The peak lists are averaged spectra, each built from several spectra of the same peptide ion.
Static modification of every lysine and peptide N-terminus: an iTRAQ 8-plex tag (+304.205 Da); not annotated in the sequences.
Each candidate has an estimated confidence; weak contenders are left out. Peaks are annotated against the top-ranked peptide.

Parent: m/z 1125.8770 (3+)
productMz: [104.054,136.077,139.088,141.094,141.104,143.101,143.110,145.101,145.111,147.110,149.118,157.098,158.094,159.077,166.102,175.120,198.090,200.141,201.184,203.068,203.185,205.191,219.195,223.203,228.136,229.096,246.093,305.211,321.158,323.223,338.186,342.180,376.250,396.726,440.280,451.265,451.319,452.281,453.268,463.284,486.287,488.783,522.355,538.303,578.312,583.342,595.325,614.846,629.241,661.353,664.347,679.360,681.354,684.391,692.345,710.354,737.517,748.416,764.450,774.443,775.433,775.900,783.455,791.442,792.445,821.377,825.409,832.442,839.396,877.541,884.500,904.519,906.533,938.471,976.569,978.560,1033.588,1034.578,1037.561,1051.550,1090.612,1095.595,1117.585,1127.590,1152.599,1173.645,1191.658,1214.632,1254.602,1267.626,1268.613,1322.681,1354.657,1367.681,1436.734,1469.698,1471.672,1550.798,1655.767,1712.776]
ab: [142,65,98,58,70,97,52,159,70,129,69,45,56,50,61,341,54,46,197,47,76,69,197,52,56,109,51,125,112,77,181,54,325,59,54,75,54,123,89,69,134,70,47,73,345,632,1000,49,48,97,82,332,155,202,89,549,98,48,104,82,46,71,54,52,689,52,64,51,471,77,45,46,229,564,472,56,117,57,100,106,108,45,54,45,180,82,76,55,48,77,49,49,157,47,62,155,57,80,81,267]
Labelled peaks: 175.120 = y1 +R, 338.186 = y2 +Y, 451.265 = y3 +I, 538.303 = y4 +S, 595.325 = y5 +G, 710.354 = y6 +N(deam), 839.396 = y7 +E, 938.471 = y8 +V, 1051.550 = y9 +I, 1152.599 = y10 +T, 1267.626 = y11 +D, 1354.657 = y12 +S, 1469.698 = y13 +D, 1655.767 = y15 +GE, 1712.776 = y16 +G, 376.250 = b1 +A, 463.284 = b2 +S, 578.312 = b3 +D, 679.360 = b4 +T, 792.445 = b5 +L, 976.569 = b7 +LA, 1033.588 = b8 +G, 1090.612 = b9 +G, 1191.658 = b10 +T, 1436.734 = b12 +MN, 1550.798 = b13 +N, 158.094 = y1-NH3, 321.158 = y2-NH3, 692.345 = y6-H2O, 821.377 = y7-H2O, 661.353 = b4-H2O, 774.443 = b5-H2O, 1173.645 = b10-H2O, 764.450 = a5, 159.077 = internal-GT, 200.141 = internal-NL-CO, 203.068 = internal-SD, 228.136 = internal-NL, 229.096 = internal-NN, 246.093 = internal-MN, 342.180 = internal-NNL, 104.054 = immonium M, 136.077 = immonium Y, 305.211 = whole tag, 775.433 = b5-H2O iso1, 1034.578 = b8 iso1, 1268.613 = y11 iso1
Shortlist:
1. ASDTLLAGGTMNNLGGEDSDTIVEN(deam)GSIYR | 0.99
Mods: deamidation on N25
Chemical formula: C133[13C]7H227N38[15N]O55S
Calculated mass: 3374.6091 Da
Cleavages seen: 26 of 29
Source protein: Protein YdhQ (ydhQ, P77552)
Position in protein: 186-215
Order taken from the database: L6-A7, M11-N12, G16-E17

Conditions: In terms of species, the sample is from Escherichia coli. Ion dissociation was performed by HCD.